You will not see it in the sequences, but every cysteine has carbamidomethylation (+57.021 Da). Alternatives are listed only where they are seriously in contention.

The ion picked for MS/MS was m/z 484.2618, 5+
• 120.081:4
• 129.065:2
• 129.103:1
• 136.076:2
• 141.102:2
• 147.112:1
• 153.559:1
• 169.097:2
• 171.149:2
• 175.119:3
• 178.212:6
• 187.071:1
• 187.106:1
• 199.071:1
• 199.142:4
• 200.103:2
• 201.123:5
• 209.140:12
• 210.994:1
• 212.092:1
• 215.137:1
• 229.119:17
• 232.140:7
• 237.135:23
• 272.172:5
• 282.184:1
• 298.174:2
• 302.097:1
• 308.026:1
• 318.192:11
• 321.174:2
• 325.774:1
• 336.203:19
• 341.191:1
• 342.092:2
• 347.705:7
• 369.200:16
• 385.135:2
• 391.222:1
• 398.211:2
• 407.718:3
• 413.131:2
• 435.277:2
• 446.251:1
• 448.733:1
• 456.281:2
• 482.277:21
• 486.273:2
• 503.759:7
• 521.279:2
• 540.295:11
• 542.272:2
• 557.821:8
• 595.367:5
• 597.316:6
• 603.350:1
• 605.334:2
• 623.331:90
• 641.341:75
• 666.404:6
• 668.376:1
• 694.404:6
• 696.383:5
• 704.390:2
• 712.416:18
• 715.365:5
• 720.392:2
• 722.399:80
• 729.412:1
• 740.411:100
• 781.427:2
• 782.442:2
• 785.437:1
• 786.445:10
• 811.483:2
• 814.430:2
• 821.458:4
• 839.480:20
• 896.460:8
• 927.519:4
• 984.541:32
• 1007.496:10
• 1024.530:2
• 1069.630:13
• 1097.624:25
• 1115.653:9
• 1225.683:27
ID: GAALQHHVLGLQPAQDDALLHGR
Certainty: near certain, 99%
Formula: C105H169N35O31; Theoretical neutral mass: 2416.2724 Da; Precursor mass error: +0.1 ppm; Explained intensity: 25%; Bonds covered: 17 of 22; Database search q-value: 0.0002; Source protein: EIF-2-alpha kinase activator GCN1 (LOC113504678, A0A7E5WRW0); Location: 2534-2556; Precursor neutral mass: 2416.273 Da
Peak labels: b10 at 984.541, b12 at 1225.683, b11 at 1097.624, y4 at 482.277, y3 at 369.200, a11 at 1069.630, y9-NH3 at 1007.496, y8 at 896.460, y2 at 232.140, y9-H2O++ at 503.759, y6 at 666.404, b7 at 715.365, y5 at 595.367, b9 at 927.519, y1 at 175.119, b8++ at 407.718, b3 at 200.103, y7 at 781.427, y9 at 1024.530, y11+++ at 398.211, b8 at 814.430, b2 at 129.065, y7++ at 391.222, internal-DDA at 302.097, y8++ at 448.733

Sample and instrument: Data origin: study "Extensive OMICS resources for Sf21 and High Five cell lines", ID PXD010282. Species listed for the study: Spodoptera frugiperda and Trichoplusia ni. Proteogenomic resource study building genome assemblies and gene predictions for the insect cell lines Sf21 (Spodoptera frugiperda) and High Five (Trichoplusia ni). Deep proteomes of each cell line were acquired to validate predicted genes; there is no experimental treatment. Recorded for this sample: strain: High Five; material: cells; extract: tryptic peptides, high pH reversed-phase prefractionated; method: MaxQuant Andromeda peak list, HCD FTMS. Digestion protease: trypsin. Peaks come from MaxQuant's processed lists, in which most multiply charged fragments are given as 1+.